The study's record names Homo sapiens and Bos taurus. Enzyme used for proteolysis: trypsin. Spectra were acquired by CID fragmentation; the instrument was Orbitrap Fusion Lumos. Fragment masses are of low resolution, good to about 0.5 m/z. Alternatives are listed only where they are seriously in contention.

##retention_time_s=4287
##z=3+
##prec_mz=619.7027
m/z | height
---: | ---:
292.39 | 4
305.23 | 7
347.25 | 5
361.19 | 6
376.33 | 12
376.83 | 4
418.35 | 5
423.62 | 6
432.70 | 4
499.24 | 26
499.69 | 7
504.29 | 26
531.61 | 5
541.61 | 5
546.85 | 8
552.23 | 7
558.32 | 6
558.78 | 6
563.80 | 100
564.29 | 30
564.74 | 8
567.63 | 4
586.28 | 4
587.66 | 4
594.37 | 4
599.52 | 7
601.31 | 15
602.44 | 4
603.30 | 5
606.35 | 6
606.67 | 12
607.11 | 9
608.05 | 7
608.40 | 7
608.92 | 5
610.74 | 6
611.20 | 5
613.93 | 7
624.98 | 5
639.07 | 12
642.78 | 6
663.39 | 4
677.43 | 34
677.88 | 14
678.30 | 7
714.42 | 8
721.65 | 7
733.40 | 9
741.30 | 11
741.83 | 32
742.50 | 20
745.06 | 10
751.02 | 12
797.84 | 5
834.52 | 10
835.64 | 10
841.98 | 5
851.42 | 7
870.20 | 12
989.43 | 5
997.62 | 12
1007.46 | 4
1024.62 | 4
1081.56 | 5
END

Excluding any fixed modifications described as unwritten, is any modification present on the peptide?
Yes. Modification list: a TMT 6/10/11-plex tag on the N-terminus and a TMT 6/10/11-plex tag on K11.

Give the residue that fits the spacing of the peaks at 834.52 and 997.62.
The distance between the peaks is 163.10, which fits the residue mass of tyrosine (Y), 163.06.

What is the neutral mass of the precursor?
A neutral mass of 1856.086 Da follows from (m/z − 1.00728) × 3.

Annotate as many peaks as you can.
mz,ion
376.33,y1 +K(tmt)
504.29,y2 +Q
608.40,b3 +(tmt)-HLQ
361.19,b4²⁺ +I
834.52,b5 +I
997.62,b6 +Y
499.24,b6²⁺
563.80,b7²⁺ +E
677.43,b9²⁺ +IN
741.83,b10²⁺ +Q
601.31,y3-NH3
714.42,y4-NH3
602.44,y3-NH3+i

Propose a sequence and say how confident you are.
(tmt)-HLQIIYEINQK(tmt), secure

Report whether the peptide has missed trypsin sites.
Missed cleavages: none.

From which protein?
Glycogen phosphorylase, liver form (PYGL, Q0VCM4, Bos taurus), residues 400 to 410.

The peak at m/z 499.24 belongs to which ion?
m/z 499.24 is identified as b6²⁺, representing the first 6 residues (HLQIIY), charge 2+.